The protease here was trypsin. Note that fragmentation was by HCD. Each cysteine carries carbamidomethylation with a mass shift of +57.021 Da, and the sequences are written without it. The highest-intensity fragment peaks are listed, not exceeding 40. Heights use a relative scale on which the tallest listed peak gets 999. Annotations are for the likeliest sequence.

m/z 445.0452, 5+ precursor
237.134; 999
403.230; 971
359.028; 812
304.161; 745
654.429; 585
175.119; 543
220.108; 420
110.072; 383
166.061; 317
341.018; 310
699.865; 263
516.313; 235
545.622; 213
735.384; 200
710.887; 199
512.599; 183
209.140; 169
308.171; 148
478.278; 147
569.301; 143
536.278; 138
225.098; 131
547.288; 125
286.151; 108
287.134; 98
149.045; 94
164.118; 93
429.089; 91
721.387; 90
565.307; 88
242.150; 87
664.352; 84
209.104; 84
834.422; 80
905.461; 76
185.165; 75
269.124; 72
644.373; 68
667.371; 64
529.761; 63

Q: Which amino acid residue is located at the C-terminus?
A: Arginine [R].

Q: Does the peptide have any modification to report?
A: Yes, modified as follows: deamidation on Q15.

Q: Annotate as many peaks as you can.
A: imm. H 110.072 | y1 175.119 | internal HA 209.104 | a2 209.140 | internal SH 225.098 | b2 237.134 | internal AGL 242.150 | y2-H2O 286.151 | y2-NH3 287.134 | y2 304.161 | b3 308.171 | y3 403.230 | b5 478.278 | y4 516.313 | b16 3+ 545.622 | b17 3+ 569.301 | y6 644.373 | y12 2+ 667.371 | y13 2+ 710.887

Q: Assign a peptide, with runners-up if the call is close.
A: VHAGLVSHSAVRPHQ(deam)GALVER
Certainty: 0.99